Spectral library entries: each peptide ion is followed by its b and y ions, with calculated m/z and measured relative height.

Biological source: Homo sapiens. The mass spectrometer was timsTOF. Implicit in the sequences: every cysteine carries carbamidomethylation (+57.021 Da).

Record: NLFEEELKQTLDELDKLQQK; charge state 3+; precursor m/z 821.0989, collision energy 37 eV
275.171   26 [y2]
375.203   39 [b3]
403.230   58 [y3]
436.764   67 [y7++]
504.245   35 [b4]
516.314   20 [y4]
558.798   47 [y9++]
633.288   38 [b5]
644.409   50 [y5]
665.864   76 [y11++]
673.354   57 [b11++]
729.894   48 [y12++]
759.436   46 [y6]
762.330   36 [b6]
850.483   68 [y14++]
872.520   40 [y7]
875.415   36 [b7]
909.444   64 [b15++]
915.004   56 [y15++]
979.526   100 [y16++]
1001.563   39 [y8]
1030.033   42 [b17++]
1044.047   31 [y17++]
1116.589   17 [y9]
1117.581   53 [y18++]
1131.568   40 [b9]
1158.092   40 [b19++]
1174.123   35 [y19++]
1229.674   48 [y10]
1330.721   38 [y11]
1345.700   34 [b11]
1460.727   22 [b12]

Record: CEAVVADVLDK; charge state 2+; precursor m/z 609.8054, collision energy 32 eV
262.140   47 [y2]
290.081   58 [b2]
361.118   54 [b3]
375.224   40 [y3]
460.186   13 [b4]
474.292   20 [y4]
559.254   13 [b5]
589.319   61 [y5]
660.356   100 [y6]
745.319   20 [b7]
759.425   84 [y7]
858.493   22 [y8]
929.530   48 [y9]
957.471   12 [b9]
1058.573   17 [y10]

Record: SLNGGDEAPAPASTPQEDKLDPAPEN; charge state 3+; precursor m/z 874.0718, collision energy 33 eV
359.156   100 [y3]
527.246   36 [y5]
544.236   46 [b6]
673.279   23 [b7]
676.820   50 [y12++]
727.344   58 [y13++]
744.316   44 [b8]
854.905   35 [y16++]
890.423   22 [y17++]
912.406   25 [b10]
938.950   37 [y18++]
998.479   29 [y9]
1047.485   36 [b21++]
1131.530   52 [b23++]
1167.528   25 [b13]
1244.577   40 [b25++]
1268.575   15 [b14]
1352.633   25 [y12]